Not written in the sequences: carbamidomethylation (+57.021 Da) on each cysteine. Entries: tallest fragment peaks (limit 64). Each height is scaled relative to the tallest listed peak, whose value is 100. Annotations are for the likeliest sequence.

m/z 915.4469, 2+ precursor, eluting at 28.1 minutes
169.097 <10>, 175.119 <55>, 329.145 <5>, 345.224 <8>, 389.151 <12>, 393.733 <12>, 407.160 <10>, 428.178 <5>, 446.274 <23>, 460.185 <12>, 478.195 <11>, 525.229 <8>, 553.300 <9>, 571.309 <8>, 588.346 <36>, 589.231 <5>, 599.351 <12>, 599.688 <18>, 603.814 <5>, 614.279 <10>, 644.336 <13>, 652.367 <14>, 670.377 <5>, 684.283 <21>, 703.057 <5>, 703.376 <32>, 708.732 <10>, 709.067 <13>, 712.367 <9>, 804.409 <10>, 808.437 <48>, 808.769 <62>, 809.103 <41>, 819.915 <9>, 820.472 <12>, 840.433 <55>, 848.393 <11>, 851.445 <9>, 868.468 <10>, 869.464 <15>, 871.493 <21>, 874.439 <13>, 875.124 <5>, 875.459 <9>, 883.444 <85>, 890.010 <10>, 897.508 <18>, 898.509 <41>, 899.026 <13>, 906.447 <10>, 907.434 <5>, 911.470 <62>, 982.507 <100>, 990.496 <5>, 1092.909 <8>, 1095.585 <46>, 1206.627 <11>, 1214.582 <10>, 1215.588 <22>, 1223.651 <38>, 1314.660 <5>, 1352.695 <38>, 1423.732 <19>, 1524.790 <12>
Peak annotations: y1 = 175.119 | y5 = 588.346 | y6 = 703.376 | y7 = 840.433 | y8 = 911.470 | y9 = 982.507 | y10 = 1095.585 | y11 = 1223.651 | y12 = 1352.695 | y13 = 1423.732 | y13++ = 712.367 | y14 = 1524.790 | b4 = 407.160 | b5 = 478.195 | y11-NH3 = 1206.627 | y11-NH3++ = 603.814 | b4-H2O = 389.151 | b5-H2O = 460.185 | b6-H2O = 589.231 | prec-CH4SO++ = 883.444 | prec-H2O++ = 906.447 | internal AEQ = 329.145
Interpretation: ASM[Oxidation]TAEQLAAHDATLQR
Posterior probability: 0.99
Modified residues: oxidation on M3
Precursor error: +3.0 ppm
Backbone bonds with an ion: 11 of 16
Residues whose order the peaks leave open: A1-M3, A13-Q16

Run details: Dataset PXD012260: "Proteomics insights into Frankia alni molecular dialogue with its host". The analysed material came from Frankia alni ACN14a. Experimental condition: strain: ACN14a. Digestion enzyme: trypsin. Tandem mass spectra were obtained on Q Exactive.